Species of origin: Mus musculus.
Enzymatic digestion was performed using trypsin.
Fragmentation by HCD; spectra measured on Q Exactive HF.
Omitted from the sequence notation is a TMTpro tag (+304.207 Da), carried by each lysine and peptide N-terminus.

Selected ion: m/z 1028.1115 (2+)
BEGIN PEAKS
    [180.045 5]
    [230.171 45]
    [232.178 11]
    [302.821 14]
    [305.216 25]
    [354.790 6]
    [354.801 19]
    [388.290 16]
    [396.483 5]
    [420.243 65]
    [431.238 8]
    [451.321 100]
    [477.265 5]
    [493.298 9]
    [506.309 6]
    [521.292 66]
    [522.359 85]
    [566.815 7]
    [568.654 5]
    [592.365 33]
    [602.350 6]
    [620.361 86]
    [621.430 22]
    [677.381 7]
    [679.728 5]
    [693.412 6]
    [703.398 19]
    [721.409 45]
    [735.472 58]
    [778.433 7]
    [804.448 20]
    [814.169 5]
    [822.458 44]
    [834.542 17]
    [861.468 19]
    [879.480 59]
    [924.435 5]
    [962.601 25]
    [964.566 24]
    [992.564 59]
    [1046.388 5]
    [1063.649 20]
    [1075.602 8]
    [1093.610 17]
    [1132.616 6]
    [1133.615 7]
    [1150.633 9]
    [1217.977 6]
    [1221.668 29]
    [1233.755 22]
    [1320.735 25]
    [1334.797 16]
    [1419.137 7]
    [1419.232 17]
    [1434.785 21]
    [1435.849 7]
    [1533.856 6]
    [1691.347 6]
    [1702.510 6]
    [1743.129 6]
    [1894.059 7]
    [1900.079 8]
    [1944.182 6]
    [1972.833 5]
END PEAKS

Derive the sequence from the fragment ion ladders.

Precursor (2+) at m/z 1028.1115: neutral mass 2054.208 Da.

The y-ion series, read from the C-terminus, with a start of 19.018 (water plus a proton):
y1 451.321: +432.303 = K(+304.21)
y2 522.359: +71.038 = A
y3 621.430: +99.071 = V
y4 735.472: +114.042 = N
y5 834.542: +99.070 = V
y? 962.601: +128.059 = a gap consistent with Q, or A + G
y? 1063.649: +101.048 = T
y? 1233.755: +170.106 = a gap consistent with A + V, or G + L/I
y? 1334.797: +101.042 = T
y? 1435.849: +101.052 = T
Beyond the last y ion, up to the whole peptide (MH+): 619.37 = a stretch that the mass alone does not identify

b ladder from the N-terminus, baseline proton = 1.007:
b1 420.243: +419.236 = D with the terminal +304.21
b2 521.292: +101.049 = T
b3 620.361: +99.069 = V
b4 721.409: +101.048 = T
b5 822.458: +101.049 = T
b6 879.480: +57.022 = G
b7 992.564: +113.084 = L/I
b8 1093.610: +101.046 = T
b9 1150.633: +57.023 = G
b10 1221.668: +71.035 = A
b11 1320.735: +99.067 = V
b12 1434.785: +114.050 = N
b13 1533.856: +99.071 = V
Difference between MH+ less water and the last b ion: 503.35 = a gap consistent with A + K(+304.21)

The matching peptide is DTVTTGLTGAVNVAK; 2054.187 Da is its calculated mass. The masses do not tell L from I, so that choice is not read from the ladders.

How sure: very high
Labelled peaks: y1 = 451.32; b3 = 620.36; y2 = 522.36; b2 = 521.29; b1 = 420.24; b7 = 992.56; b6 = 879.48; y4 = 735.47; b4 = 721.41; b5 = 822.46; a3 = 592.37; b10 = 1221.67; whole tag = 305.22; y7 = 962.60; b11 = 1320.74; a7 = 964.57; y10 = 1233.76; y3 = 621.43; b12 = 1434.79; b5-H2O = 804.45; y8 = 1063.65; b6-H2O = 861.47; b4-H2O = 703.40; y5 = 834.54; b8 = 1093.61; y11 = 1334.80; a2 = 493.30; b9 = 1150.63; b8-H2O = 1075.60; b9-H2O iso1 = 1133.62; y12 = 1435.85; b13 = 1533.86; a4 = 693.41; b3-H2O = 602.35; b9-H2O = 1132.62